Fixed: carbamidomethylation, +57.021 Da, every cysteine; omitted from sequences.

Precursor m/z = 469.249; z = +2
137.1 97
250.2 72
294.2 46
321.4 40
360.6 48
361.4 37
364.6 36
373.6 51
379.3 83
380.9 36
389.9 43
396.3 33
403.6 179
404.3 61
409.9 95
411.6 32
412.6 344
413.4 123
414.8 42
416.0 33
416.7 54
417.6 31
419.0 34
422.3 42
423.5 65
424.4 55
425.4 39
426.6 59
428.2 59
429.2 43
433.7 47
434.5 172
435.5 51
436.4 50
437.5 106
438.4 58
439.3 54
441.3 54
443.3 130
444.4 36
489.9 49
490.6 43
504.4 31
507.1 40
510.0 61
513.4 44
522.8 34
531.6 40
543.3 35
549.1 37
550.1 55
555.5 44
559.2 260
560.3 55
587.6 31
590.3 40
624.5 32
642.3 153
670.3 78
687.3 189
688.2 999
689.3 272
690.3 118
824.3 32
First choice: LK[Label:13C(6)15N(2)]EMNER[Label:13C(6)15N(4)] - confident, 99%
Mods: a heavy SILAC label on K2 and a heavy SILAC label on R7 | Chemical formula: C25[13C]12H66N6[15N]6O13S | Theoretical neutral mass: 936.4818 Da | Matched intensity: 41% | Backbone bonds with an ion: 4 of 6 | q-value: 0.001 | Precursor neutral mass: 936.483 Da
What each peak is:
m/z 428.2: y3
m/z 559.2: y4
m/z 688.2: y5
m/z 824.3: y6
m/z 412.6: y6²⁺
m/z 250.2: b2
m/z 379.3: b3
m/z 670.3: y5-H2O
m/z 560.3: y4 isotope
m/z 689.3: y5 isotope

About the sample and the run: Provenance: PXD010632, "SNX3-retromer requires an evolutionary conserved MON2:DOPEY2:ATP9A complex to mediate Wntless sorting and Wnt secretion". The sample was sourced from Homo sapiens. The sample: strain: RPE-1; material: cell lysate; extract: GFP nanotrap immunoprecipitation; silac channels: GFP (light), GFP-SNX3 (medium), GFP-SNX12 (heavy). Digestion was done with trypsin. Mass spectrometer: LTQ Orbitrap Velos. Fragmentation method: CID. Low-resolution MS/MS; allow 0.5 m/z on fragment masses.